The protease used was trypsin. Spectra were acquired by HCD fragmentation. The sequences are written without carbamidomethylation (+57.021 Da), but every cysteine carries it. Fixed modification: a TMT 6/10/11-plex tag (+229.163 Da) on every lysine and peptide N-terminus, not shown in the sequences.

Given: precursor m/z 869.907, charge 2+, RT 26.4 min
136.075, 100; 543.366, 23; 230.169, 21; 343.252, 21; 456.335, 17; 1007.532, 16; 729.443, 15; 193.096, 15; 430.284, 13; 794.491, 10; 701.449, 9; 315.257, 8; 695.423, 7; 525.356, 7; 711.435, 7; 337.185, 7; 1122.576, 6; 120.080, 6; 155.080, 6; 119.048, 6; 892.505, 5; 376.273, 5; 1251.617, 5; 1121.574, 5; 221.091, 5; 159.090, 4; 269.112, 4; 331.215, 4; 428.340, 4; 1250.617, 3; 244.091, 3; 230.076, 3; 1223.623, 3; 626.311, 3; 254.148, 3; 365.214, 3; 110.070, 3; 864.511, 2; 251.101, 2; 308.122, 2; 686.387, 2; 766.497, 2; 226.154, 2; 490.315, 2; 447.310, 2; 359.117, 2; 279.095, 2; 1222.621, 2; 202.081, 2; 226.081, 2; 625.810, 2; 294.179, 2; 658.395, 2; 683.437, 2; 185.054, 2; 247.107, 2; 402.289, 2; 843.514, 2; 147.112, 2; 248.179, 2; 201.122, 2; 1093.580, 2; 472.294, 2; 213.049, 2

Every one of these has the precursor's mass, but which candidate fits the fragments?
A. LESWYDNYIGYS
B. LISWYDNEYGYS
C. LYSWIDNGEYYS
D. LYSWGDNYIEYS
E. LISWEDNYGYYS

B, that is, LISWYDNEYGYS.

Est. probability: 0.99
Fragment assignments:
269.112  y(2) +YS
343.252  b(1) +L
456.335  b(2) +I
543.366  b(3) +S
729.443  b(4) +W
892.505  b(5) +Y
1007.532  b(6) +D
1121.574  b(7) +N
1250.617  b(8) +E
251.101  y(2)-H2O
308.122  y(3)-H2O
525.356  b(3)-H2O
711.435  b(4)-H2O
315.257  a(1)
428.340  a(2)
701.449  a(4)
864.511  a(5)
1093.580  a(7)
1222.621  a(8)
193.096  int YG-CO
201.122  int IS
202.081  int DN-CO
221.091  int YG
226.081  int NE-H2O
230.076  int DN
244.091  int NE
279.095  int YD
359.117  int DNE
136.075  imm Y
159.090  imm W
230.169  cleaved tag
1122.576  b(7) isotope
1223.623  a(8) isotope
1251.617  b(8) isotope